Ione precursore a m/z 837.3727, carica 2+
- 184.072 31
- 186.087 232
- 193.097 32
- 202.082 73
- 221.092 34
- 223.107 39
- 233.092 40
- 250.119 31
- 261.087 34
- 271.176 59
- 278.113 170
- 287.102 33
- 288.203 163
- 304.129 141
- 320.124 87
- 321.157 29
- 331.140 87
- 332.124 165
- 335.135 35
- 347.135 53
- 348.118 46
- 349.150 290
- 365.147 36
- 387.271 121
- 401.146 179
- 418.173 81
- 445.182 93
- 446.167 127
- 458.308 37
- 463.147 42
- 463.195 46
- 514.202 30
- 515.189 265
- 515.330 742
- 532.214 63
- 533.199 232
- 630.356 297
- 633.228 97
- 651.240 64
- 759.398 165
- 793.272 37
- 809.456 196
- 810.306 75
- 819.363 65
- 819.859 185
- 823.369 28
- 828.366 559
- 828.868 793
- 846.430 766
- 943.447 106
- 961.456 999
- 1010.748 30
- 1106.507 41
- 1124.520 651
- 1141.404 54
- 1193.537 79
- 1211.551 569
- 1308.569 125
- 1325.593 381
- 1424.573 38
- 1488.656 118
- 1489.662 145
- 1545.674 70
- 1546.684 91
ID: QGYNSYDSEDGAVLR
P(correct): 0.99
Chemical formula: C70H104N20O28; Calculated monoisotopic mass: 1672.7329 Da; Share of listed intensity explained: 84%; Backbone bonds with an ion: 13 of 14; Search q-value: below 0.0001; Protein match: T-complex protein 1 subunit theta-like protein (CTHT_0026160, G0S6B5); Residues: 16-30; Taxon: Chaetomium thermophilum; Neutral mass: 1672.731 Da
Annotation: {"y2": 288.203, "y3": 387.271, "y4": 458.308, "y5": 515.330, "y6": 630.356, "y7": 759.398, "y8": 846.430, "y9": 961.456, "y10": 1124.520, "y11": 1211.551, "y12": 1325.593, "y13": 1488.656, "y14": 1545.674, "b2": 186.087, "b3": 349.150, "b4": 463.195, "y2-17": 271.176, "y9-18": 943.447, "y10-18": 1106.507, "y11-18": 1193.537, "y12-17": 1308.569, "b3-18": 331.140, "b3-17": 332.124, "b4-18": 445.182, "b4-17": 446.167, "b5-18": 532.214, "b5-17": 533.199, "b7-18": 810.306, "b10-18": 1141.404, "a3": 321.157, "parent-18^2": 828.366, "internal-NS-18": 184.072, "internal-GY-28": 193.097, "internal-NS": 202.082, "internal-GY": 221.092, "internal-YN-28": 250.119, "internal-YN": 278.113, "internal-GYN": 335.135, "internal-YNS-18": 347.135, "internal-YNS": 365.147, "parent-18^2 13C": 828.868, "y13 13C": 1489.662, "y14 13C": 1546.684}

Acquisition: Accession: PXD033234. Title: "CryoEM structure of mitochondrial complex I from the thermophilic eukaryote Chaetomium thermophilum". Organism: Thermochaetoides thermophila. Purified complex I reduced with TCEP, alkylated with IAA, digested on S-Trap, C18 desalted; nanoLC on 50 cm C18 column, 45 min gradient, Orbitrap Fusion Lumos data-dependent HCD. Sample details: material: purified mitochondrial complex I. Proteins were digested with trypsin. Data were collected with HCD fragmentation on Orbitrap Fusion Lumos.